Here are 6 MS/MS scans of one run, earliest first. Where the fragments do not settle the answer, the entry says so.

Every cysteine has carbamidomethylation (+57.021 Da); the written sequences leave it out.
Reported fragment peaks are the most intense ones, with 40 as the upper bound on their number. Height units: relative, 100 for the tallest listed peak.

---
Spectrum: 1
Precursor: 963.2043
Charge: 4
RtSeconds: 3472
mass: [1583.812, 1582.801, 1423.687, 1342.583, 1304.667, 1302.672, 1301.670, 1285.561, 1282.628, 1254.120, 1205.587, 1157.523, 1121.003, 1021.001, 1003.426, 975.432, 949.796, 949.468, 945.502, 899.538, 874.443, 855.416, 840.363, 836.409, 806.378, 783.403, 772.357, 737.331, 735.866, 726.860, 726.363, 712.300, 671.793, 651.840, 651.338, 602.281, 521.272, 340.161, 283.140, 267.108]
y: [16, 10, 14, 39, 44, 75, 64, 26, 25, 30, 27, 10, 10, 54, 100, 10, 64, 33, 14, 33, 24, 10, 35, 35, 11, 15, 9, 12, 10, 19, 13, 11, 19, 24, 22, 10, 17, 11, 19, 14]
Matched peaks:
- y_4, 521.272
- y_7 +PQQ, 874.443
- y_11, 1304.667
- y_18(2+), 1021.001
- y_22(2+), 1205.587
- y_23(2+) +P, 1254.120
- y_23(3+), 836.409
- y_24(2+) +G, 1282.628
- y_24(3+), 855.416
- y_27(2+) +PGQ, 1423.687
- y_27(3+), 949.468
- b_2 +HE, 267.108
- b_6, 712.300
- b_7 +Q, 840.363
- b_8 +Y, 1003.426
- b_11 +PGQ, 1285.561
- b_12 +G, 1342.583
- b_12(2+), 671.793
- a_8, 975.432
- PGQ internal, 283.140
- QPN internal, 340.161
- PYGQQY internal, 737.331
- y_27(3+) isotope, 949.796
Sequences that fit:
#1 HEPYGQQYPGQGPPSGQPPYGGHQPGLYPQQPNYK isolated at M+1 | strong

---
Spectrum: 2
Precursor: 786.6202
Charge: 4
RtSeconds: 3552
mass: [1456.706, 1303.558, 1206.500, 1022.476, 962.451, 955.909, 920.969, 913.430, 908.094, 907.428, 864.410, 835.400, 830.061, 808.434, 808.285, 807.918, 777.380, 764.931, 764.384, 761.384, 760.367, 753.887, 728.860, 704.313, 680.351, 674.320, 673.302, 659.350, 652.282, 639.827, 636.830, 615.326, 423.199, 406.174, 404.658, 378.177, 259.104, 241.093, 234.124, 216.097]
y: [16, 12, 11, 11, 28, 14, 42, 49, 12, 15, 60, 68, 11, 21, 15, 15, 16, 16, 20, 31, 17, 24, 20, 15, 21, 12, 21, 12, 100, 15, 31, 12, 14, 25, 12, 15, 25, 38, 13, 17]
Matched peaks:
- y_13, 1456.706
- y_13(2+), 728.860
- y_23(3+), 835.400
- y_24(3+) +S, 864.410
- y_25(3+) +F, 913.430
- y_26(3+) +F, 962.451
- b_2 +[+43.0058]-TN, 259.104
- b_3 +F, 406.174
- b_2-18, 241.093
- a_3, 378.177
Sequences that fit:
#1 [+43.0058]-TNFFSPGEHSNPSNKPTVEDNHGPYISK | weak
#2 IHGDPPGPGAKPPAPPGAPEPPGPFPCSECR | very weak
Different peptides fit this precursor.

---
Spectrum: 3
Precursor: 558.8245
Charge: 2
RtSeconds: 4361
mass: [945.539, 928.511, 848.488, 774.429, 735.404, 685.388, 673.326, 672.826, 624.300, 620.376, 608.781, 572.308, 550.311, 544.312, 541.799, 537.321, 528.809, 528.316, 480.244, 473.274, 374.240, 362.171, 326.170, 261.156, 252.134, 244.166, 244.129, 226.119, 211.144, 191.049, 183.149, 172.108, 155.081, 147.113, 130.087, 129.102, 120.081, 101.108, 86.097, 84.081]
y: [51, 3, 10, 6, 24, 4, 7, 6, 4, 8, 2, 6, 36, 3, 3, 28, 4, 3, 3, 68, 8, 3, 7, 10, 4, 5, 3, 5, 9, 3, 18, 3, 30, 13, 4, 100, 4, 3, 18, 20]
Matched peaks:
- y_1 +K, 147.113
- y_2 +N, 261.156
- y_3 +L, 374.240
- y_5 +FV, 620.376
- y_6 +D, 735.404
- y_7 +I, 848.488
- y_8 +P, 945.539
- y_8(2+), 473.274
- b_1 +[+43.0058]-K, 172.108
- y_1-18, 129.102
- y_1-17, 130.087
- y_2-17, 244.129
- y_8-17, 928.511
- b_2-17, 252.134
- b_4-17, 480.244
- precursor-17(2+), 550.311
- PI-28 internal, 183.149
- PI internal, 211.144
- PID internal, 326.170
- DFV internal, 362.171
- PIDFV internal, 572.308
- PIDFVL internal, 685.388
- imm(K-17), 84.081
- imm(L/I), 86.097
- imm(K), 101.108
- imm(F), 120.081
Sequences that fit:
#1 [+43.0058]-KPIDFVLNK | very strong

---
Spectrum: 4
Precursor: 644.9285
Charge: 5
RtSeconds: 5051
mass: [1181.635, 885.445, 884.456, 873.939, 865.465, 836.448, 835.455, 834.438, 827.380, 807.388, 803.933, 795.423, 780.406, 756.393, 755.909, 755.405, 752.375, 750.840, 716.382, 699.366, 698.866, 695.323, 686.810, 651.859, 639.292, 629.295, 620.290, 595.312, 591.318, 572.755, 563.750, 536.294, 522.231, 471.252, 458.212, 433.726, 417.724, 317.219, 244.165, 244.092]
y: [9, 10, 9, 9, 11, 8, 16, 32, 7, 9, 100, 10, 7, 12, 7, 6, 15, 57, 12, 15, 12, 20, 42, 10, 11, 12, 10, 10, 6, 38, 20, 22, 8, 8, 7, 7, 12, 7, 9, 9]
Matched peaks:
- y_3 +IGK, 317.219
- y_11, 1181.635
- y_11(2+), 591.318
- y_13(2+) +TN, 698.866
- y_14(2+) +L, 755.405
- y_15(2+) +P, 803.933
- y_15(3+), 536.294
- b_7, 827.380
- b_9(2+) +SE, 522.231
- b_10(2+) +T, 572.755
- b_11(2+) +L, 629.295
- b_12(2+) +D, 686.810
- b_12(3+), 458.212
- b_13(2+) +Q, 750.840
- b_14(2+) +L, 807.388
- y_15-17(2+), 795.423
- b_10-18(2+), 563.750
- b_11-18(2+), 620.290
- DQ internal, 244.092
- y_13(2+) isotope, 699.366
- y_14(2+) isotope, 755.909
Sequences that fit:
#1 GERHFAESETLDQLPLTNPEHFGTPVIGK isolated at M+1 | strong

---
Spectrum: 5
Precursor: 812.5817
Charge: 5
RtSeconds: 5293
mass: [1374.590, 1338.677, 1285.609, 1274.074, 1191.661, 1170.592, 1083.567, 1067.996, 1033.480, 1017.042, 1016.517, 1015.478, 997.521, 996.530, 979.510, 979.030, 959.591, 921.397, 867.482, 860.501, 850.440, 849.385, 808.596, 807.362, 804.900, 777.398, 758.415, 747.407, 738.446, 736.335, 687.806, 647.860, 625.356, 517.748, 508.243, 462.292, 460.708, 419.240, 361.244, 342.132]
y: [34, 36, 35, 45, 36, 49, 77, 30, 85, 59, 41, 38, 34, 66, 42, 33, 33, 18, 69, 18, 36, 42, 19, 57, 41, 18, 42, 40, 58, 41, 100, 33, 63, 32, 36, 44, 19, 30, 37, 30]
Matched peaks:
- y_3 +TIK, 361.244
- y_4 +T, 462.292
- y_5 +Y, 625.356
- y_6 +L, 738.446
- y_7 +E, 867.482
- y_8 +E, 996.530
- y_9 +S, 1083.567
- y_10 +S, 1170.592
- y_11 +D, 1285.609
- b_8(2+), 460.708
- b_9 +L, 1033.480
- b_12 +PED, 1374.590
- b_12(2+), 687.806
- b_13(2+) +P, 736.335
- b_18(2+), 1015.478
- b_22(3+), 849.385
- y_7-17, 850.440
- y_8-17, 979.510
- b_9-18(2+), 508.243
- PED internal, 342.132
Sequences that fit:
#1 AHVEHMQSLPEDPLETSKEEEELNDSSEELYTTIK isolated at M+1 | strong

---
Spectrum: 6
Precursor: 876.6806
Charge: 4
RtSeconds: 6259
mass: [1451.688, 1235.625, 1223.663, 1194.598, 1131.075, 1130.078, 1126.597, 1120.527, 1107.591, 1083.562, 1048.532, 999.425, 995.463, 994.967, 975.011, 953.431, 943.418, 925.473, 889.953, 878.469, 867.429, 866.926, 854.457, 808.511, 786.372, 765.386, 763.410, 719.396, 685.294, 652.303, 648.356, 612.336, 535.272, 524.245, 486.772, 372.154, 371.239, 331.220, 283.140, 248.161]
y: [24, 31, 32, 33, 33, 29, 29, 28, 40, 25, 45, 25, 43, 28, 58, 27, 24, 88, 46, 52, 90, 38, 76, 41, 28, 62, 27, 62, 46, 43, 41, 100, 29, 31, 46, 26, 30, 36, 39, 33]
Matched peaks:
- y_2 +TK, 248.161
- y_5 +TAD, 535.272
- y_6 +L, 648.356
- y_7 +A, 719.396
- y_10(2+) +PGV, 486.772
- y_13 +PPG, 1223.663
- y_13(2+), 612.336
- y_18(2+), 889.953
- y_19(2+) +A, 925.473
- y_20(2+) +V, 975.011
- y_22(2+) +YF, 1130.078
- y_23(2+) +E, 1194.598
- y_24-17(2+), 1235.625
- b_3-17, 372.154
- b_6-17, 685.294
- b_9-17, 999.425
- PAN internal, 283.140
Sequences that fit:
#1 QYPANQGQEVEYFVAGTHPYPPGPGVALTADTK isolated at M+1 | strong

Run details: The specimen is from Homo sapiens. Protein cleavage by trypsin. Peptide fragmentation: HCD.